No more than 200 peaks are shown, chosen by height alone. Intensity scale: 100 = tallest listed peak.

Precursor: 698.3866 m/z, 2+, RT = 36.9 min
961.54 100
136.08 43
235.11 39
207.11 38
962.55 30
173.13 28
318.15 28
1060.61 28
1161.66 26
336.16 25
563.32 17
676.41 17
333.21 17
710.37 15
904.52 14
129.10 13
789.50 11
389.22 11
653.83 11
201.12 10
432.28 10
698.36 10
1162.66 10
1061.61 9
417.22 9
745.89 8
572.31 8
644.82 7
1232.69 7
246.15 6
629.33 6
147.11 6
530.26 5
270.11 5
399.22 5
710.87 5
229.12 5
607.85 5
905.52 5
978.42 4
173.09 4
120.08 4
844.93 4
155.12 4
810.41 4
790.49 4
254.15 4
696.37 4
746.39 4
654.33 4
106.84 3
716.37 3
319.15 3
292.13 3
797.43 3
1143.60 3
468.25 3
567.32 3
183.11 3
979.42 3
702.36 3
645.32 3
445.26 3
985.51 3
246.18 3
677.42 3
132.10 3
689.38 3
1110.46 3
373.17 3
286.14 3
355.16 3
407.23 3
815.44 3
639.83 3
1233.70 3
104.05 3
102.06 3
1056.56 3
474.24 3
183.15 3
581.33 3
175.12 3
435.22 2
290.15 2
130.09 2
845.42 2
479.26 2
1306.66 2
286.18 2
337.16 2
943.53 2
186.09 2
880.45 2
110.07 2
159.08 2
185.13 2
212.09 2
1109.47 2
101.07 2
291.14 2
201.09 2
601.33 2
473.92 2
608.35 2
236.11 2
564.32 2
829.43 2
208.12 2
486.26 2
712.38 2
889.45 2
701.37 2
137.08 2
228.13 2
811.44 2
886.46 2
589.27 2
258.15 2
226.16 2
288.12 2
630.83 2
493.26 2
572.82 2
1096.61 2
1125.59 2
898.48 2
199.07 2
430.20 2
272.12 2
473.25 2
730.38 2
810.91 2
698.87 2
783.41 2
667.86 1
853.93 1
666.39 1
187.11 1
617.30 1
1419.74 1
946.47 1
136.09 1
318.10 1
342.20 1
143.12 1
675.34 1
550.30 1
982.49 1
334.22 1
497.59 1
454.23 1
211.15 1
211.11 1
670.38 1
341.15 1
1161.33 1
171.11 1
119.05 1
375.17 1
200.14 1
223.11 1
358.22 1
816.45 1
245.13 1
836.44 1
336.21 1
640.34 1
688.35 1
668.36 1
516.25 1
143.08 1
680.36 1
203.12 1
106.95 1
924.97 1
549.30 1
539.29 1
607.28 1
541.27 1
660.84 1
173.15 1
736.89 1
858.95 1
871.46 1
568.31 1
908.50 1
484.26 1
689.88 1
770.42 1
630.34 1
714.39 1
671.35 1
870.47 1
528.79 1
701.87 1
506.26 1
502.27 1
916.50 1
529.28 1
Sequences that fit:
  YATVGDIIMVSVK | confident, 99%
Modifications: none
Chemical formula: C63H106N14O19S
Monoisotopic mass: 1394.7479 Da
Cleavages seen: 12 of 12
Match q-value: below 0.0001
From protein: Large ribosomal subunit protein uL14 (rplN, Q72CH0)
Species: Nitratidesulfovibrio vulgaris
Precursor neutral mass: 1394.759 Da
Order not fixed by the main ion series: none
Fragment matches: 961.54 (y9); 136.08 (immonium Y); 235.11 (b2); 207.11 (a2); 962.55 (y9 13C); 173.13 (int(TV-28)); 318.15 (b3-18); 1060.61 (y10); 1161.66 (y11); 336.16 (b3); 563.32 (y5); 676.41 (y6); 333.21 (y3); 904.52 (y8); 129.10 (y1-18); 789.50 (y7); 201.12 (int(TV)); 432.28 (y4); 1162.66 (y11 13C); 1061.61 (y10 13C); 417.22 (b4-18); 1232.69 (y12); 147.11 (y1); 399.22 (int(GDII)); 229.12 (int(DI)); 607.85 (y12-18^2); 905.52 (y8 13C); 173.09 (int(AT)); 790.49 (y7 13C); 319.15 (b3-18 13C); 183.11 (int(TV-18)); 702.36 (b7-18); 246.18 (y2); 677.42 (y6 13C); 689.38 (p-18^2); 373.17 (int(TVGD)); 286.14 (int(GDI)); 407.23 (a4); 1233.70 (y12 13C); 104.05 (immonium M); 474.24 (b5-18); 581.33 (y11^2); 435.22 (b4); 130.09 (y1-17); 286.18 (int(VSV)); 337.16 (b3 13C); 943.53 (y9-18); 608.35 (y12-18^2 13C); 236.11 (b2 13C); 564.32 (y5 13C); 208.12 (a2 13C); 137.08 (immonium Y 13C); 589.27 (b6-18); 258.15 (int(TVG)); 572.82 (y11-17^2); 272.12 (int(VGD)); 473.25 (int(DIIM)); 187.11 (int(VS)); 946.47 (b9-18); 342.20 (int(DII)); 334.22 (y3 13C); 358.22 (int(IIM)); 245.13 (int(IM)); 607.28 (b6); 689.88 (p-18^2 13C)
Further peaks fit a co-eluting peptide: KGMKPTADGVASYLAESAANL/3 at m/z 698.69, with 132.10 (y1); 246.15 (y2); 445.26 (b4); 829.43 (b8); 985.51 (b10); 1056.56 (b11); 1306.66 (b13); 1419.74 (b14)

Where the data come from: The study covers Nitratidesulfovibrio vulgaris str. Hildenborough and Methanococcus maripaludis S2. The sample: material: whole cells; medium: CCMA medium, anaerobic, 37 °C; time: stationary phase. Proteins were cut into peptides with trypsin. Instrument: Orbitrap Exploris 480 (fragmentation by HCD).